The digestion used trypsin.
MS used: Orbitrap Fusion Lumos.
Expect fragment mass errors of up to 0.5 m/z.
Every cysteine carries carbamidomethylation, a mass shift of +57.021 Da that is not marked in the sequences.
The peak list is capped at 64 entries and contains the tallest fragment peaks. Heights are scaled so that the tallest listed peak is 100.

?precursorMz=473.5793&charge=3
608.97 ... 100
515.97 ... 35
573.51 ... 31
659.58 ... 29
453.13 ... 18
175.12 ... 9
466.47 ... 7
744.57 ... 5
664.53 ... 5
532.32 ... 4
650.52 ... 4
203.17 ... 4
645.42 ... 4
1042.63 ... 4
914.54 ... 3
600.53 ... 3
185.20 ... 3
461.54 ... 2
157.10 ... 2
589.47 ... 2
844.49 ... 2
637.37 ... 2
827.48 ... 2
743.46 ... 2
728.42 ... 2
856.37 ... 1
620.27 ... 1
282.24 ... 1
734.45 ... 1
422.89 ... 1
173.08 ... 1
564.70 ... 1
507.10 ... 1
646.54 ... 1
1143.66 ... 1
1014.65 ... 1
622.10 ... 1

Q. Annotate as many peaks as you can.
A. 175.12: y1 +R, 844.49: y7, 466.47: y8²⁺ +S, 515.97: y9²⁺ +V, 573.51: y10²⁺ +D, 608.97: y11²⁺ +A, 659.58: y12²⁺ +T, 203.17: b2 +TT, 157.10: y1-H2O, 914.54: y8-NH3, 650.52: y12-H2O²⁺, 185.20: b2-H2O

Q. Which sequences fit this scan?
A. TTADVSVRDVAER
Confidence: high

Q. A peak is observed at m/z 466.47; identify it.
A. You are looking at y8²⁺ at m/z 466.47, which corresponds to the last 8 residues (SVRDVAER), charge 2+.

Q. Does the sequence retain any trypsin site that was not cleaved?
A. Yes: after R8 (1 in all).

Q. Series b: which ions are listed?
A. b2.